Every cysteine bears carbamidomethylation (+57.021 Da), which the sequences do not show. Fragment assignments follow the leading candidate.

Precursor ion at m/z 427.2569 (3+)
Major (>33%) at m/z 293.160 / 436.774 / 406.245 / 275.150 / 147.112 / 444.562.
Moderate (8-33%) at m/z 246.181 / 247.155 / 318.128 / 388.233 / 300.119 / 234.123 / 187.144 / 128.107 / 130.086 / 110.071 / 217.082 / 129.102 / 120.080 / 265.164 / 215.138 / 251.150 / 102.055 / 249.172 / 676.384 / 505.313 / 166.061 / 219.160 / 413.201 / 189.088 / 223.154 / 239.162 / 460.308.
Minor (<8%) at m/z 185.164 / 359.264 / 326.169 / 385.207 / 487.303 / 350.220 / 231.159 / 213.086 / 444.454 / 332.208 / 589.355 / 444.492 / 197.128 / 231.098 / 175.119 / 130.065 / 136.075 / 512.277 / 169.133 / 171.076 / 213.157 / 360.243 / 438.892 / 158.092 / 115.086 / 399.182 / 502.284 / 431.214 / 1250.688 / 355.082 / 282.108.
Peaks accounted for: y1 +K = 147.112, y2 +V = 246.181, y3 +L = 359.264, y4 +T = 460.308, y5 +E = 589.355, y6 +S = 676.384, y7(2+) +V = 388.233, b2 +[+42.0106]-LH = 293.160, b3 +I = 406.245, b4 +V = 505.313, y1-H2O = 129.102, y1-NH3 = 130.086, b2-H2O = 275.150, b4-H2O = 487.303, a1 = 128.107, a2 = 265.164, internal TL-CO = 187.144, internal SE-CO = 189.088, internal TL-H2O = 197.128, internal ET-H2O = 213.086, internal TL = 215.138, internal SE = 217.082, internal HI-CO = 223.154, internal ET = 231.098, internal HI = 251.150, internal SET-H2O = 300.119, internal SET = 318.128, internal HIV = 350.220, internal SETL = 431.214, immonium E = 102.055, immonium H = 110.071
Peptide: [+42.0106]-LHIVVSETLVK
Estimated probability: 99%
Modified residues: acetylation on the N-terminus
Molecular formula: C59H102N14O17
Theoretical neutral mass: 1278.7547 Da
Explained intensity: 66%

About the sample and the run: Origin (species): Homo sapiens. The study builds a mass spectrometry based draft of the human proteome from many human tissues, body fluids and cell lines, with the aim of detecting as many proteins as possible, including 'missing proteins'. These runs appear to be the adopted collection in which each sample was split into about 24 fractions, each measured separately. Proteolysis was carried out with trypsin. The fragments were produced by HCD.